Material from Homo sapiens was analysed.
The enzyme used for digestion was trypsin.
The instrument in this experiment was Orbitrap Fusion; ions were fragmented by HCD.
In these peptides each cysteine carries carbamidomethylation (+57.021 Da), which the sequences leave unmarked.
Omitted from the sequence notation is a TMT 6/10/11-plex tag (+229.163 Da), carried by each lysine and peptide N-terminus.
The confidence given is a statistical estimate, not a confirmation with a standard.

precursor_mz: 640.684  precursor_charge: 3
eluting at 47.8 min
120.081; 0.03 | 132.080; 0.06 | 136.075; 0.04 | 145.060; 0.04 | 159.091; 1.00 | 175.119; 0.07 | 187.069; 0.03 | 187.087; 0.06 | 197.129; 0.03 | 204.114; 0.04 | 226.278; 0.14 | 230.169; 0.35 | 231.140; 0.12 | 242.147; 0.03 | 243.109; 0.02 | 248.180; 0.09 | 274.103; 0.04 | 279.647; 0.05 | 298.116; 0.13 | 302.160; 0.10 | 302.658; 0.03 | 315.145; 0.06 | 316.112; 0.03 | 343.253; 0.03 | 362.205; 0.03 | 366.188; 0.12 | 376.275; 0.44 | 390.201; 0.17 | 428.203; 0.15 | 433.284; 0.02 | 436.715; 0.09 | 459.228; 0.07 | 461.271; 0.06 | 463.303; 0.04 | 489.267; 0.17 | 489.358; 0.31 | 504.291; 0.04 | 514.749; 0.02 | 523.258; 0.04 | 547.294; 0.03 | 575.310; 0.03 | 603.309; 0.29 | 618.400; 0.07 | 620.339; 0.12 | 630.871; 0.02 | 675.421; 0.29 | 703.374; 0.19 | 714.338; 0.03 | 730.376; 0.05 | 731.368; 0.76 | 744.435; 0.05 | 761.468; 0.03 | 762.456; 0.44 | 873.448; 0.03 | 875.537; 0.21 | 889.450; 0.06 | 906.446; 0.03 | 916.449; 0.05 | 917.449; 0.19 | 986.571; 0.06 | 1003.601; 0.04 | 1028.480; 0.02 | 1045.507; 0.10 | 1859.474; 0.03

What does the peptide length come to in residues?
It has 12 residues.

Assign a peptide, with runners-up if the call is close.
#1 CVNQWQLSGELK [very strong, 99%]

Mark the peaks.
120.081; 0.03 [?] | 132.080; 0.06 [?] | 136.075; 0.04 [?] | 145.060; 0.04 [SG internal] | 159.091; 1.00 [imm W] | 175.119; 0.07 [?] | 187.069; 0.03 [?] | 187.087; 0.06 [?] | 197.129; 0.03 [?] | 204.114; 0.04 [?] | 226.278; 0.14 [?] | 230.169; 0.35 [tag ion] | 231.140; 0.12 [?] | 242.147; 0.03 [?] | 243.109; 0.02 [NQ internal] | 248.180; 0.09 [?] | 274.103; 0.04 [SGE internal] | 279.647; 0.05 [?] | 298.116; 0.13 [?] | 302.160; 0.10 [?] | 302.658; 0.03 [?] | 315.145; 0.06 [QW internal] | 316.112; 0.03 [?] | 343.253; 0.03 [?] | 362.205; 0.03 [a1] | 366.188; 0.12 [?] | 376.275; 0.44 [y1] | 390.201; 0.17 [b1] | 428.203; 0.15 [?] | 433.284; 0.02 [?] | 436.715; 0.09 [?] | 459.228; 0.07 [?] | 461.271; 0.06 [a2] | 463.303; 0.04 [?] | 489.267; 0.17 [b2] | 489.358; 0.31 [y2] | 504.291; 0.04 [?] | 514.749; 0.02 [?] | 523.258; 0.04 [?] | 547.294; 0.03 [?] | 575.310; 0.03 [a3] | 603.309; 0.29 [b3] | 618.400; 0.07 [y3] | 620.339; 0.12 [?] | 630.871; 0.02 [?] | 675.421; 0.29 [y4] | 703.374; 0.19 [a4] | 714.338; 0.03 [b4-NH3] | 730.376; 0.05 [?] | 731.368; 0.76 [b4] | 744.435; 0.05 [?] | 761.468; 0.03 [?] | 762.456; 0.44 [y5] | 873.448; 0.03 [?] | 875.537; 0.21 [y6] | 889.450; 0.06 [a5] | 906.446; 0.03 [?] | 916.449; 0.05 [?] | 917.449; 0.19 [b5] | 986.571; 0.06 [y7-NH3] | 1003.601; 0.04 [y7] | 1028.480; 0.02 [b6-NH3] | 1045.507; 0.10 [b6] | 1859.474; 0.03 [?]

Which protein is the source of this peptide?
THO complex subunit 6 (THOC6, Q86W42), residues 279 to 290.

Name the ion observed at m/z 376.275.
What appears at m/z 376.275 is y1, namely the last residue (K), charge 1+.

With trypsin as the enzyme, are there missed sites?
Zero.